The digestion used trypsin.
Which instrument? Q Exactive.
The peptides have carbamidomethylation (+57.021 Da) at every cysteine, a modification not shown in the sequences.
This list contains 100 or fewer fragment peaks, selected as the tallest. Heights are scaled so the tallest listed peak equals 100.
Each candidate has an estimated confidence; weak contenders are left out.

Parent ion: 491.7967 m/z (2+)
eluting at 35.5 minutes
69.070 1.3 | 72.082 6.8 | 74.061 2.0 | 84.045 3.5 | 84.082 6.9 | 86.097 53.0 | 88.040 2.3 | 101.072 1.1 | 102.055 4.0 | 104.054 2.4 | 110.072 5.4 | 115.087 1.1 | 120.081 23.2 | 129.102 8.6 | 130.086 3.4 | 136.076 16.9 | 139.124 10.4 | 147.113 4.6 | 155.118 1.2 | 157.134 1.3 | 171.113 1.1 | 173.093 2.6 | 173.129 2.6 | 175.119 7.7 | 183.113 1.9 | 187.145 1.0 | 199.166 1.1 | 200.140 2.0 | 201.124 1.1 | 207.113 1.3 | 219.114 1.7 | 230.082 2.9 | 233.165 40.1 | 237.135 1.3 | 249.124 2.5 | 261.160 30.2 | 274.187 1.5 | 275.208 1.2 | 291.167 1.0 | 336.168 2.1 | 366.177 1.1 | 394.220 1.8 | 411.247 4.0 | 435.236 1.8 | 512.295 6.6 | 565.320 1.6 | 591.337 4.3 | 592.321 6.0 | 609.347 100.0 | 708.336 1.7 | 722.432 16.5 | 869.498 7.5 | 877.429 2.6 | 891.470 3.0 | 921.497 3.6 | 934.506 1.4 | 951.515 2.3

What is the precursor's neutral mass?
It is 981.579 Da, since (m/z − 1.00728) × 2 gives that value.

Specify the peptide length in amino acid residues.
Number of residues: 8.

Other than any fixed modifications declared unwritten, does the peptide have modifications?
Modifications to report: none.

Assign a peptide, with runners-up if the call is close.
IFIPTHVR [0.99]

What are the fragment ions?
imm. V (72.082), imm. T (74.061), imm. L/I (86.097), imm. H (110.072), imm. F (120.081), y1 (175.119), a2 (233.165), internal-HV (237.135), b2 (261.160), y2 (274.187), internal-PTH (336.168), y3-NH3 (394.220), y3 (411.247), internal-PTHV (435.236), y4 (512.295), y5-H2O (591.337), y5-NH3 (592.321), y5 (609.347), y6 (722.432), y7 (869.498)

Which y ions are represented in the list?
y1, y2, y3, y4, y5, y6 and y7.